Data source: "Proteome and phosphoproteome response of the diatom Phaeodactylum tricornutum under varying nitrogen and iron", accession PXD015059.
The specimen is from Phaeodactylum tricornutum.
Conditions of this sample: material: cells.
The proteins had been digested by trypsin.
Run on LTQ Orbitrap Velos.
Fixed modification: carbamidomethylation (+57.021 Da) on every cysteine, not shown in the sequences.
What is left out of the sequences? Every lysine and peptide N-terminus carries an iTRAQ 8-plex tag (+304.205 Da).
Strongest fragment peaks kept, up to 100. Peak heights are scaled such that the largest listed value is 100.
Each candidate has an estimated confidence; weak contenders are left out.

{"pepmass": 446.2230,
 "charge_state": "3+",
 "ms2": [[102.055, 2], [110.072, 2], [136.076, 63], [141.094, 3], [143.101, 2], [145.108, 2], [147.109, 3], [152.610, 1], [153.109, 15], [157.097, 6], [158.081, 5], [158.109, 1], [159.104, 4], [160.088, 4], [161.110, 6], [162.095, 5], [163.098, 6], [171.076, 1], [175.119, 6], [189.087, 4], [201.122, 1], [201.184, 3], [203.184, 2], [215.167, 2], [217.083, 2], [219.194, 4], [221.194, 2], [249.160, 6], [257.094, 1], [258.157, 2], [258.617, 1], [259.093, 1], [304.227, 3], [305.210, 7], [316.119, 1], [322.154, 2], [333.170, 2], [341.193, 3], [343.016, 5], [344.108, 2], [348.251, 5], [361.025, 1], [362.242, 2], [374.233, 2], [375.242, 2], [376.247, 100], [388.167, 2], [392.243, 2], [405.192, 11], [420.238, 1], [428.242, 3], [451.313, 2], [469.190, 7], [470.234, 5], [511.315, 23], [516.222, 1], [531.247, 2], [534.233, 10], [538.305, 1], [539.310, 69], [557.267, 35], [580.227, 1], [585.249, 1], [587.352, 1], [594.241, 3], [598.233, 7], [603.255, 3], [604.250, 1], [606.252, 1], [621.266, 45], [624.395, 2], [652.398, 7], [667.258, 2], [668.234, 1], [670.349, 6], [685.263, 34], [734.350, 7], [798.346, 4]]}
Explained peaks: 175.12: y1+ | 322.15: y2+ | 469.19: y3+ | 598.23: y4+ | 685.26: y5+ | 798.35: y6+ | 376.25: b1+ | 539.31: b2+ | 652.40: b3+ | 258.16: y2-CH4SO+ | 405.19: y3-CH4SO+ | 534.23: y4-CH4SO+ | 580.23: y4-H2O+ | 621.27: y5-CH4SO+ | 667.26: y5-H2O+ | 668.23: y5-NH3+ | 734.35: y6-CH4SO+ | 348.25: a1+ | 511.32: a2+ | 624.40: a3+ | 189.09: internal SE-CO | 201.12: internal IS | 217.08: internal SE | 102.06: imm. E | 136.08: imm. Y | 305.21: whole tag
Candidate sequences:
#1 AYISEM[Oxidation]M[Oxidation]R (prob. 0.99)
Chemical formula: C49[13C]7H93N14[15N]O18S2
Monoisotopic mass: 1335.6470 Da
Precursor error: +0.2 ppm
Backbone bonds with an ion: 7 of 7
From protein: Methyltransferase type 11 domain-containing protein (PTTT1_LOCUS43532, A0A8J9TKD3)
Location: 254-261
Organism: Phaeodactylum tricornutum
Precursor neutral mass: 1335.647 Da
Residues whose order the peaks leave open: none